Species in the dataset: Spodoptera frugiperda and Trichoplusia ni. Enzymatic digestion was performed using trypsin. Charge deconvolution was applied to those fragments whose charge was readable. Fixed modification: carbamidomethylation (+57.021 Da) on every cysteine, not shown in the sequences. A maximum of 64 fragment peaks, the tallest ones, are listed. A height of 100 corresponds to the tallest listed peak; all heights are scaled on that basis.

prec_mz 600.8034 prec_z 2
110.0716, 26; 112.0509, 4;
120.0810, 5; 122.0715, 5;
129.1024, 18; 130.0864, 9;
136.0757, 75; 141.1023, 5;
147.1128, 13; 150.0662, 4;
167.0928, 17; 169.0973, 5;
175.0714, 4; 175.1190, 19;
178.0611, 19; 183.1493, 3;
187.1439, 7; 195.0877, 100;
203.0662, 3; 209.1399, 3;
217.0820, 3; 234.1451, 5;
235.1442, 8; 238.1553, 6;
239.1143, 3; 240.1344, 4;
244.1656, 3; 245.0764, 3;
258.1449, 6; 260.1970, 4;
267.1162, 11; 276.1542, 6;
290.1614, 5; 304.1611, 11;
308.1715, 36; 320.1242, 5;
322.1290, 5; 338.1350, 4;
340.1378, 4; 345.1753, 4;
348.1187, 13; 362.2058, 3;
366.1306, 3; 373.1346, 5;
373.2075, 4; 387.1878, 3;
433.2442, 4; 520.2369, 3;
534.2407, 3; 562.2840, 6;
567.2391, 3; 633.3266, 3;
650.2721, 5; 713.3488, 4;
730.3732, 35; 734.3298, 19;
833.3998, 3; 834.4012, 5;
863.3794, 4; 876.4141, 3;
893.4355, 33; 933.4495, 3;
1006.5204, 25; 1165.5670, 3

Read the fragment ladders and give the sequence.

Precursor: m/z 600.8034; charge: 2+; neutral mass: 1199.592 Da.

In the y series, reading runs from the C-terminus and begins at water plus a proton (19.018):
y1 175.1190: +156.1012 = R
y2 304.1611: +129.0421 = E
y4 520.2369: +216.0758 = a gap, perhaps D + T, or E + S
y5 633.3266: +113.0897 = L/I
y6 730.3732: +97.0466 = P
y7 893.4355: +163.0623 = Y
y8 1006.5204: +113.0849 = L/I
Beyond the last y ion, up to the whole peptide (MH+): 194.08 = a gap, perhaps G + H

The b ions, taken from the N-terminus, build up from a proton (1.007):
b2 195.0877: +194.0804 = a gap, perhaps G + H
b3 308.1715: +113.0838 = L/I

Together the steps give <194.0804>LYPL<216.0758>ER, with each open stretch written as its mass. L stands for leucine or isoleucine, which have the same mass.

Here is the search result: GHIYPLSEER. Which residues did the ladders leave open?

194.0804 Da is GH, whose residues add up to 194.080.
216.0758 Da is SE, whose residues add up to 216.075.
The whole peptide comes to 1199.593 Da, against 1199.592 measured.

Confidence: 0.99
Matched peaks:
- 110.0716: Imm-H
- 136.0757: Imm-Y
- 167.0928: a2
- 175.1190: y1
- 195.0877: b2
- 217.0820: internal-SE
- 290.1614: b3-H2O
- 304.1611: y2
- 308.1715: b3
- 520.2369: y4
- 633.3266: y5
- 713.3488: y6-NH3
- 730.3732: y6
- 876.4141: y7-NH3
- 893.4355: y7
- 1006.5204: y8